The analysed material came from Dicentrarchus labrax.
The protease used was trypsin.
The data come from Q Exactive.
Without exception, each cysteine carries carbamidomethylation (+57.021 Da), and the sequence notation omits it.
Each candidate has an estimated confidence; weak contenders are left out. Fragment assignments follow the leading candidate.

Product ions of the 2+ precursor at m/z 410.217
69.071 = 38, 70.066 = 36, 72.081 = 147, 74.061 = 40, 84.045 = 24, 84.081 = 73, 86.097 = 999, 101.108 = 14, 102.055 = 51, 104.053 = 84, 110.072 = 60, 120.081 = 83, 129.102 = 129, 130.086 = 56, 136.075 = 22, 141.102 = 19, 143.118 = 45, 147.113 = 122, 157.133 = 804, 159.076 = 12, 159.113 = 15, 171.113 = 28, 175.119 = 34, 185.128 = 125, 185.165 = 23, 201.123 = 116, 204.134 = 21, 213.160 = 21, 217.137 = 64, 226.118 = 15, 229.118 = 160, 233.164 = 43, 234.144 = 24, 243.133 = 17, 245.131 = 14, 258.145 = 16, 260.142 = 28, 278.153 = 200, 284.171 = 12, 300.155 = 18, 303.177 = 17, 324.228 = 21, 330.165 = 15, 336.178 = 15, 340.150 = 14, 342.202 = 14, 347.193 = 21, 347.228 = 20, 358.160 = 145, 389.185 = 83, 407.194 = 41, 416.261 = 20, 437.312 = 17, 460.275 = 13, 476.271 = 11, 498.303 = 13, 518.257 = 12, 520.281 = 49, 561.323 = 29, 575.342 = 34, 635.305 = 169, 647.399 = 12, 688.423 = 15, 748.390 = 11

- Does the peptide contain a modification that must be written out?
  Modifications to report: none.

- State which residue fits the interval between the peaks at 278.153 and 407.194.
  The observed gap, 129.041, agrees with the residue mass of glutamate (E), 129.043.

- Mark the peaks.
  84.045 [Imm-E-H2O] | 84.081 [Imm-K-NH3] | 86.097 [Imm-L/I] | 101.108 [Imm-K] | 102.055 [Imm-E] | 104.053 [Imm-M] | 129.102 [y1-H2O] | 130.086 [y1-NH3] | 147.113 [y1] | 157.133 [a2] | 185.128 [b2] | 201.123 [int. ID-CO] | 229.118 [int. ID] | 243.133 [int. LE] | 260.142 [y2-H2O] | 278.153 [y2] | 300.155 [b3] | 340.150 [int. DLE-H2O] | 342.202 [int. IDL] | 358.160 [int. DLE] | 389.185 [y3-H2O] | 407.194 [y3] | 520.281 [y4] | 635.305 [y5] | 748.390 [y6]

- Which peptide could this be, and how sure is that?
  AIDLEMK 0.99

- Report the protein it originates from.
  Annexin (anxa1a, A0A8C4DW00), residues 248 to 254.

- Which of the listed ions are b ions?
  b2 and b3.

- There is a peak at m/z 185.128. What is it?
  You are looking at b2 at m/z 185.128, which corresponds to the first 2 residues (AI), charge 1+.

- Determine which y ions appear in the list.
  y1, y2, y3, y4, y5 and y6.